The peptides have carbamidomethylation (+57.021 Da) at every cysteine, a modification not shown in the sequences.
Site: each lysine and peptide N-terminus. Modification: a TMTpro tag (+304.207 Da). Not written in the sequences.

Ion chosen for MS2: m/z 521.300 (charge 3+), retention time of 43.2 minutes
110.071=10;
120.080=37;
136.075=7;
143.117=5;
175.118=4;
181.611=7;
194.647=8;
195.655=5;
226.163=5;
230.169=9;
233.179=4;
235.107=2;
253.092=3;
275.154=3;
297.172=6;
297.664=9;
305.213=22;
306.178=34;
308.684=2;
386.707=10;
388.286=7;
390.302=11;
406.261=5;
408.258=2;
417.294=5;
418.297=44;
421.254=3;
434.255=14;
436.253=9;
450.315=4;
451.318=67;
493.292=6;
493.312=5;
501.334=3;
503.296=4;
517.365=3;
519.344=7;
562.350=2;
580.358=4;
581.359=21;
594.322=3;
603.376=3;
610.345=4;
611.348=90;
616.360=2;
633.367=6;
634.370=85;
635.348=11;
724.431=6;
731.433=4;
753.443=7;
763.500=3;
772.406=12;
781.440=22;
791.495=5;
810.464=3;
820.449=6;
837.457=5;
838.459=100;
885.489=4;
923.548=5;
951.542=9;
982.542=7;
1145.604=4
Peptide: ITDFGLCK - 50%; else LTDFGLCK - 50%
Precursor neutral mass: 1560.878 Da
Matched peaks, assuming the first: y1 (451.318), y1(2+) (226.163), y2 (611.348), y2(2+) (306.178), y3 (724.431), b1 (418.297), b2 (519.344), b3 (634.370), b4 (781.440), b5 (838.459), b6 (951.542), y2-NH3 (594.322), y2-NH3(2+) (297.664), b2-H2O (501.334), b3-H2O (616.360), b5-H2O (820.449), a1 (390.302), a4 (753.443), a5 (810.464), a6 (923.548), F immonium (120.080), cleaved tag (305.213)

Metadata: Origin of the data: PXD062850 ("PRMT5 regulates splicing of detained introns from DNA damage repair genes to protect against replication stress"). The specimen is from Homo sapiens. Recorded for this sample: material: Merkel cell carcinoma cells. Digest: trypsin. Precursors were fragmented using HCD; instrument: Orbitrap Eclipse.